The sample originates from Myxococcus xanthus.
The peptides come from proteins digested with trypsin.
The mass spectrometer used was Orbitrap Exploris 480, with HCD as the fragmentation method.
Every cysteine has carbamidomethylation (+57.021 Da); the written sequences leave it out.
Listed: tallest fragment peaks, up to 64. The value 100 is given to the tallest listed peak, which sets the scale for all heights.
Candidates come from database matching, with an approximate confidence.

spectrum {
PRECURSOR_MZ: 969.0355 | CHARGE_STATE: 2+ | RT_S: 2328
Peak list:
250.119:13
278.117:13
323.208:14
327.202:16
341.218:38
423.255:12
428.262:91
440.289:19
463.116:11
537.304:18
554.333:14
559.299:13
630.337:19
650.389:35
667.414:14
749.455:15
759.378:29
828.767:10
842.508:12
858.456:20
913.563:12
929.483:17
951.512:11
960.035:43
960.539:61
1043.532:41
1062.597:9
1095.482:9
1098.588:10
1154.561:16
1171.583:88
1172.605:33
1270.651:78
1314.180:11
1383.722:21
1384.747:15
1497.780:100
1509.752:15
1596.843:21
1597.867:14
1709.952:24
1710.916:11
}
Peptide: QVLVNLVQNAVEAMPVGR
Assignment confidence: 99%
Also possible: none close
Chemical formula: C84H145N25O25S
Error: +0.0 ppm
Matched intensity: 82%
Cleavages seen: 13 of 17
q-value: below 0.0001
Observed mass: 1936.056 Da
Ions assigned:
* 323.208 = b3-H2O
* 327.202 = int(LVN)
* 341.218 = b3
* 423.255 = b4-NH3
* 428.262 = y4
* 440.289 = b4
* 537.304 = b5-NH3
* 554.333 = b5
* 559.299 = y5
* 630.337 = y6
* 650.389 = b6-NH3
* 667.414 = b6
* 749.455 = b7-NH3
* 759.378 = y7
* 858.456 = y8
* 929.483 = y9
* 960.035 = parent-H2O^2
* 960.539 = parent-H2O^2+i
* 1043.532 = y10
* 1062.597 = b10-NH3
* 1154.561 = y11-NH3
* 1171.583 = y11
* 1270.651 = y12
* 1383.722 = y13
* 1497.780 = y14
* 1596.843 = y15
* 1709.952 = y16